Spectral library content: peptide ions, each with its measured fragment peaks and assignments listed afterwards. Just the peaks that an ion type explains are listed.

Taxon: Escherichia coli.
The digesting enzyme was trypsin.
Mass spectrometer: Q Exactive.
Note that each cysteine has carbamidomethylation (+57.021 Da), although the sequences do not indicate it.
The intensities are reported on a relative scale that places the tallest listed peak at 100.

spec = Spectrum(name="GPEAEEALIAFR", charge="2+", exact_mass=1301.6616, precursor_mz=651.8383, peak_mz=np.array([155.0813, 127.0865, 284.1237, 948.5127, 819.4715, 1019.5509, 690.4296, 619.3946, 393.2242, 175.1186, 201.0868, 506.3106, 227.1022, 1148.5996, 102.0553, 298.1405, 256.1284, 266.1136, 355.1609, 322.1867, 120.0811, 183.0769, 466.1935, 484.2034, 1130.5759, 930.4994, 327.1647, 330.1285]), ab=np.array([100, 88, 54, 50, 44, 41, 37, 26, 23, 23, 23, 21, 21, 16, 15, 14, 14, 14, 13, 9, 9, 7, 4, 4, 4, 4, 4, 3]), ann=["b2", "a2", "b3", "y8", "y7", "y9", "y6", "y5", "y3", "y1", "internal-EA", "y4", "internal-PE", "y10", "immonium E", "internal-PEA", "a3", "b3-H2O", "b4", "y2", "immonium F", "internal-EA-H2O", "b5-H2O", "b5", "y10-H2O", "y8-H2O", "a4", "internal-EAE"])
How sure: near certain, 99%